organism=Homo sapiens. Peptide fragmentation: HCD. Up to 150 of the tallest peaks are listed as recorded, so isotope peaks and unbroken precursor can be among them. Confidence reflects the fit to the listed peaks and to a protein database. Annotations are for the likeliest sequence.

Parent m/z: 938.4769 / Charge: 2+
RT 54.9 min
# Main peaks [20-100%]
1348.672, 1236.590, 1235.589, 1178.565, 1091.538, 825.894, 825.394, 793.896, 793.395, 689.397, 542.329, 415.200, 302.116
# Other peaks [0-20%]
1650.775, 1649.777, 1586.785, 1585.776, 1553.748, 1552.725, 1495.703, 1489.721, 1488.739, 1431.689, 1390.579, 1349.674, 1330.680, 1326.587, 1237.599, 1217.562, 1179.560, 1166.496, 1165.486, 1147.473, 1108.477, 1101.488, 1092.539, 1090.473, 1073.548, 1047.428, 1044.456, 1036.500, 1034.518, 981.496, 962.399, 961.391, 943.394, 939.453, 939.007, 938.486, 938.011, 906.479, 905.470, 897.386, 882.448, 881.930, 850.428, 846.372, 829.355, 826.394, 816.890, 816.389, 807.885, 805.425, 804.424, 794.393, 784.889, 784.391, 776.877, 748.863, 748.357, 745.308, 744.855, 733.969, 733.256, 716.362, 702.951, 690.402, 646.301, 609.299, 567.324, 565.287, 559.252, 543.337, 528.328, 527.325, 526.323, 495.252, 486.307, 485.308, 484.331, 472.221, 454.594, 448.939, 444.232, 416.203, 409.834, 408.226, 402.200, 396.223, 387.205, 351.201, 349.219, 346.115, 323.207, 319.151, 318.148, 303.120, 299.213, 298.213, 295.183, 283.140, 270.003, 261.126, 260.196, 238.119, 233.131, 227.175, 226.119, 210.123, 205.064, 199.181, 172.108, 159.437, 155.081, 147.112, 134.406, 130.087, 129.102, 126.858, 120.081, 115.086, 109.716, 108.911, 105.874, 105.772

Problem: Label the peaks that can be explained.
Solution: 825.394: y16++; 825.894: y16++ isotope; 1235.589: y12; 793.395: y16-CH4SO++; 302.116: internal-PGM(+15.99); 793.896: y16-CH4SO++ isotope; 1236.590: y12 isotope; 1348.672: y13; 1178.565: y11; 689.397: y6; 1091.538: y10; 415.200: internal-LPGM(+15.99); 542.329: y5; 199.181: a2; 485.308: y4; 1349.674: y13 isotope; 905.470: y8; 155.081: internal-PG; 826.394: y16++ 2nd isotope; 1092.539: y10 isotope; 1179.560: y11 isotope; 260.196: y2; 1649.777: y16; 816.389: y16-H2O++; 816.890: y16-H2O++ isotope; 227.175: b2; 1552.725: y15; 147.112: y1; 690.402: y6 isotope; 129.102: y1-H2O; 205.064: internal-GM(+15.99); 1650.775: y16 isotope; 1585.776: y16-CH4SO; 906.479: p-CH4SO++; 881.930: y17++; 804.424: y7; 1488.739: y15-CH4SO; 559.252: internal-PGM(+15.99)LGS; 472.221: internal-PGM(+15.99)LG; 794.393: y16-CH4SO++ 2nd isotope; 226.119: internal-PQ; 303.120: internal-PGM(+15.99) isotope; 233.131: internal-M(+15.99)L-CO; 543.337: y5 isotope; 1034.518: y9; 716.362: y14-CH4SO++; 1586.785: y16-CH4SO isotope; 416.203: internal-LPGM(+15.99) isotope; 486.307: y4 isotope; 748.863: y14++ isotope; 283.140: internal-GPQ; 1237.599: y12 2nd isotope; 130.087: y1-NH3; 261.126: internal-M(+15.99)L; 748.357: y14++; 1495.703: y14; 805.425: y7 isotope; 396.223: internal-GPQL; 120.081: imm(F); 318.148: internal-GM(+15.99)L

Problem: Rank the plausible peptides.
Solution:
1) LLPGM(+15.99)LGSGETDFGPQLK	firm